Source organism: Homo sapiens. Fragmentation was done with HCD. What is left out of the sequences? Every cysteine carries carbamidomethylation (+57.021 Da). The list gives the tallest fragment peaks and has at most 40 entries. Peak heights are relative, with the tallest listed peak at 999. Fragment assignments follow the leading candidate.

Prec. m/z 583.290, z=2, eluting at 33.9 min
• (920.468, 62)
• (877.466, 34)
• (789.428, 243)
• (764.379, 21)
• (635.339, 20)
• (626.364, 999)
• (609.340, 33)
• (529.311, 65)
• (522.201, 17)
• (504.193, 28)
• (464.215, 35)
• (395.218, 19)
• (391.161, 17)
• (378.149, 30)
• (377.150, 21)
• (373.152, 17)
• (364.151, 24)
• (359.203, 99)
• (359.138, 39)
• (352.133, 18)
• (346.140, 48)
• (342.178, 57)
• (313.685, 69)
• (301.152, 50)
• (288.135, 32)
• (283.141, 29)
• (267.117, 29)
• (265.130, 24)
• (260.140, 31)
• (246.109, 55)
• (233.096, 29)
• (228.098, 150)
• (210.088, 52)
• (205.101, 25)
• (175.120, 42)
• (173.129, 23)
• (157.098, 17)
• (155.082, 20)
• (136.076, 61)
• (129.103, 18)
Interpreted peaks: Y immonium at 136.076; internal-PG at 155.082; y1+ at 175.120; internal-TM-CO at 205.101; b3-H2O+ at 228.098; internal-TM at 233.096; b3+ at 246.109; y6++ at 313.685; y3-NH3+ at 342.178; b4-H2O+ at 359.138; y3+ at 359.203; b4+ at 377.150; y7++ at 395.218; b5-H2O+ at 522.201; y5+ at 529.311; y6-NH3+ at 609.340; y6+ at 626.364; y7+ at 789.428; y8+ at 920.468
Putative peptide: GSTMYPGLPSR 99%
Mods: none
Molecular formula: C50H80N14O16S
Theoretical neutral mass: 1164.5597 Da
Intensity explained: 78%
Cleavages seen: 6 of 10
Protein match: Actin-related protein 2 (ACTR2, P61160)
Taxon: Homo sapiens
Neutral mass: 1164.565 Da
Order not shown by the fragments: G1-T3, G7-L8, P9-S10